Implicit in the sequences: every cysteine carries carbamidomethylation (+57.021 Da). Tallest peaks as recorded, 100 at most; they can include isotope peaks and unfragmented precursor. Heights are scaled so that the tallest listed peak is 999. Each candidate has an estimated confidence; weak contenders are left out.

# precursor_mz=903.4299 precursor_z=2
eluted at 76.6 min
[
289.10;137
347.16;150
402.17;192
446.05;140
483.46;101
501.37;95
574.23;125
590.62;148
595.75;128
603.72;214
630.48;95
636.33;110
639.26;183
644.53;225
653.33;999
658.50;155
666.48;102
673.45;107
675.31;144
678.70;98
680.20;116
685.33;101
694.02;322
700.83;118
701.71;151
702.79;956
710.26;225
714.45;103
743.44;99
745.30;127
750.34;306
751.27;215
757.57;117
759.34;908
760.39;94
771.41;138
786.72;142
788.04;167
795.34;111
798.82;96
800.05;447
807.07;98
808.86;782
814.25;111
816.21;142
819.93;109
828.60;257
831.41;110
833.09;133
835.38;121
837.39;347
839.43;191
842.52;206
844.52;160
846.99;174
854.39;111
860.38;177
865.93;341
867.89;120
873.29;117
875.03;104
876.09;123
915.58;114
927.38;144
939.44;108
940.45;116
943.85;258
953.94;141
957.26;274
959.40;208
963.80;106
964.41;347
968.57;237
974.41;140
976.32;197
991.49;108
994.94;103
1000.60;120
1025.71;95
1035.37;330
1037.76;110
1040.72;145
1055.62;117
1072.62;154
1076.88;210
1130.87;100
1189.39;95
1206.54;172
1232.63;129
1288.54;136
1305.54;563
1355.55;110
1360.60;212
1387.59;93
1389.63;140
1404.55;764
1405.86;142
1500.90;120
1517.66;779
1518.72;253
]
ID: DACVKTCEAGNVVIVGGG, 99%
Mods: only the fixed ones; Elemental formula: C73H124N22O27S2; Mass error: +0.3 ppm; Matched intensity: 47%; Backbone bonds with an ion: 15 of 17; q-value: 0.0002; Source protein: Phosphoglycerate kinase (pgk1, O60101)
Interpreted peaks: y4 (289.10) | b3 (347.16) | y5 (402.17) | b4 (446.05) | y6 (501.37) | b5 (574.23) | b12 2+ (653.33) | b6 (675.31) | b13 2+ (702.79) | y8 (714.45) | b14 2+ (759.34) | y9 (771.41) | b15 2+ (808.86) | b7 (835.38) | b16 2+ (837.39) | y10 (842.52) | b17 2+ (865.93) | b8 (964.41) | b9 (1035.37) | b11-NH3 (1189.39) | b11 (1206.54) | y13 (1232.63) | b12 (1305.54) | y14 (1360.60) | b13-NH3 (1387.59) | b13 (1404.55) | b14 (1517.66) | b14 13C (1518.72)

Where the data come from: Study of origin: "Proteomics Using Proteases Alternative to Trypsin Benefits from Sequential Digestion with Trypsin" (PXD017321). Sample organism: Schizosaccharomyces pombe OY26. Experimental condition: strain: oy26; material: whole cell lysate; extract: in-gel digest with AspN. The enzyme used for digestion was Asp-N. These are CID spectra acquired on LTQ Orbitrap Elite. Fragment tolerance: 0.5 m/z.